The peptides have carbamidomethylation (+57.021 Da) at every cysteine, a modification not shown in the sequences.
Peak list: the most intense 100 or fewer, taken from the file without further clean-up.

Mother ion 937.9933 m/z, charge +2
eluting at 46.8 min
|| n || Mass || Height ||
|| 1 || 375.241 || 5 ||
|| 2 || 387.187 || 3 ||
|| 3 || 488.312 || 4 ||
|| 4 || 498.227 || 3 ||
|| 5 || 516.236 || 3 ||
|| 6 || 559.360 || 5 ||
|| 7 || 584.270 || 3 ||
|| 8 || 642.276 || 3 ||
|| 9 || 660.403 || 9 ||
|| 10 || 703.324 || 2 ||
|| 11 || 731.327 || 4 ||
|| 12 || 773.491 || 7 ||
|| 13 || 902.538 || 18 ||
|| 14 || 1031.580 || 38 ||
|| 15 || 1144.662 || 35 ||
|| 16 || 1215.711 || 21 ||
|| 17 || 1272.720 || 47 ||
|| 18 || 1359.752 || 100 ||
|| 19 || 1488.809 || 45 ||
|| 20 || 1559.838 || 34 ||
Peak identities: 375.241 (y3), 488.312 (y4), 559.360 (y5), 660.403 (y6), 773.491 (y7), 902.538 (y8), 1031.580 (y9), 1144.662 (y10), 1215.711 (y11), 1272.720 (y12), 1359.752 (y13), 1488.809 (y14), 1559.838 (y15), 387.187 (b4), 516.236 (b5), 731.327 (b8), 498.227 (b5-H2O), 642.276 (b7-H2O)
Best candidate: ESVAESGALEEITALLSR
Confidence in the match: 90%
Could also be: none
Modifications: none; Formula: C79H135N21O31; Monoisotopic mass: 1873.9633 Da; Error: +4.7 ppm; Share of listed intensity explained: 99%; Observed mass: 1873.972 Da; Order taken from the database: E1-V3, L16-R18

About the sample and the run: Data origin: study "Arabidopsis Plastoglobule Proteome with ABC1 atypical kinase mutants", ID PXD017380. The biological material was derived from Arabidopsis thaliana. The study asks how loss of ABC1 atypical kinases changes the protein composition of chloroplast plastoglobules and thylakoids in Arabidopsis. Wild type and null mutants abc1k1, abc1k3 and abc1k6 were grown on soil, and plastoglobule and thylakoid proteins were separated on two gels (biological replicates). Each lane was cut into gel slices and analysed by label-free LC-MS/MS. Sample conditions: strain: Col-0; time: 2.5 weeks growth; medium: soil, 16 hour photoperiod. Peptides were generated by digestion with trypsin. Mass spectrometer: Q Exactive.